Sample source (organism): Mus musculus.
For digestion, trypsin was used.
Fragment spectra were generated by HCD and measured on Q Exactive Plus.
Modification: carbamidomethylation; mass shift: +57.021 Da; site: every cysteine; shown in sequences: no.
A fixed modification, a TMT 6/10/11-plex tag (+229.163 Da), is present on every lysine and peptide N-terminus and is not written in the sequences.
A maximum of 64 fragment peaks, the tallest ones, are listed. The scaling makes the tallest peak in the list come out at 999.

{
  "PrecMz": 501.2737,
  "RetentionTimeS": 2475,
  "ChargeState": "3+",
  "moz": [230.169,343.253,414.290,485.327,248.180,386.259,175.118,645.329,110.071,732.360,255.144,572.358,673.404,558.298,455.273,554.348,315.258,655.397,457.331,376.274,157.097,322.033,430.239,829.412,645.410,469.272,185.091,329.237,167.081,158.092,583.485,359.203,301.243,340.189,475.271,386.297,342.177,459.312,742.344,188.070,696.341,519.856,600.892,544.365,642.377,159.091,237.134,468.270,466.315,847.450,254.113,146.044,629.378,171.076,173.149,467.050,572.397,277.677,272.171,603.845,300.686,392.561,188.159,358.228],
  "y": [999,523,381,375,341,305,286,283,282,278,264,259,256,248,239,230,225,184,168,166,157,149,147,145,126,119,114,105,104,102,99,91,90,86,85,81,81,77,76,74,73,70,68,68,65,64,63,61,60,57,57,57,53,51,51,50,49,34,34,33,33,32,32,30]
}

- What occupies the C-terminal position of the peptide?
  Residue: arginine (R).

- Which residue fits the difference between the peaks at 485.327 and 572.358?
  The spacing of 87.031 matches serine (S), whose residue mass is 87.032.

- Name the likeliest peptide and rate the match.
  VGVSTPSSGAASPR (firm)

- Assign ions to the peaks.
  157.10 = int. GV, 158.09 = y1-NH3, 167.08 = int. PS-H2O, 175.12 = y1, 185.09 = int. PS, 230.17 = intact tag, 255.14 = y2-NH3, 272.17 = y2, 301.24 = a1, 329.24 = b1, 342.18 = y3-NH3, 359.20 = y3, 386.26 = b2, 430.24 = y4, 457.33 = a3, 485.33 = b3, 544.37 = a4, 554.35 = b4-H2O, 558.30 = y6, 572.36 = b4, 645.33 = y7, 645.41 = a5, 655.40 = b5-H2O, 673.40 = b5, 732.36 = y8, 829.41 = y9

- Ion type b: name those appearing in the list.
  b1, b2, b3, b4 and b5.